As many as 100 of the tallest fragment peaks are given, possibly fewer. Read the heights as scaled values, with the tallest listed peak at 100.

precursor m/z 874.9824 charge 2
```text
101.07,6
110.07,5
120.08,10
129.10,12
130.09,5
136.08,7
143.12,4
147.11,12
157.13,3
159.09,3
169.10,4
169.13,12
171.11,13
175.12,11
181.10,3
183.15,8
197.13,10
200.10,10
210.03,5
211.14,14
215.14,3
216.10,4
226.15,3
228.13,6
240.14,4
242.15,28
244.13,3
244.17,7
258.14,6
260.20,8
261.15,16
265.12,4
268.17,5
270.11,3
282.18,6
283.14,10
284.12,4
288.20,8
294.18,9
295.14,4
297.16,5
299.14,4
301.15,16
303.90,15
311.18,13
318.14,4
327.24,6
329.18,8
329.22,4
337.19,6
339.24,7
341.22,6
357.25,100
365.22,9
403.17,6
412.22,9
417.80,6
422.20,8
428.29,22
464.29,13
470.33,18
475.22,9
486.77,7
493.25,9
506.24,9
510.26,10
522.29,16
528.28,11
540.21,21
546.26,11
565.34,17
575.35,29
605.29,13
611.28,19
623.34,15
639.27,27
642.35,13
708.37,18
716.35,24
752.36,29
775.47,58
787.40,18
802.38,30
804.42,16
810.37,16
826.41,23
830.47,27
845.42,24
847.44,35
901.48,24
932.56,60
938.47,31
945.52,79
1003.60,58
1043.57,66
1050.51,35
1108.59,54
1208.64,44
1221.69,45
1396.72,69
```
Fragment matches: 147.11 = y1 +K; 260.20 = y2 +L; 357.25 = y3 +P; 470.33 = y4 +I; 1108.59 = y9; 1221.69 = y10 +I; 301.15 = b3 +TAQ; 528.28 = b6 +AGV; 804.42 = b8 +IY; 129.10 = y1-H2O; 130.09 = y1-NH3; 339.24 = y3-H2O; 283.14 = b3-H2O; 284.12 = b3-NH3; 510.26 = b6-H2O; 623.34 = b7-H2O; 787.40 = b8-NH3; 228.13 = int AGV; 341.22 = int AGVI; 540.21 = int YFND; 101.07 = Imm-Q; 120.08 = Imm-F; 136.08 = Imm-Y
Ranked matches:
1. TAQAGVIYFNDVIPLK, probability 99%
Mods: none
Formula: C82H129N19O23
Monoisotopic mass: 1747.9509 Da
Precursor mass error: -0.4 ppm
From protein: Beta-adaptin appendage C-terminal subdomain domain-containing protein (PPAR00522_LOCUS5183, A0A7S0UQH9)
Location: 157-172
Neutral mass: 1747.950 Da

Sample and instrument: Sample: Polytomella sp. SAG 198.80. Conditions of this sample: strain: SAG 198.80; material: cells; medium: HBP medium with butyrate (1 gC/L); time: exponential growth phase. Peptides were generated by digestion with trypsin. Measured on Q Exactive HF.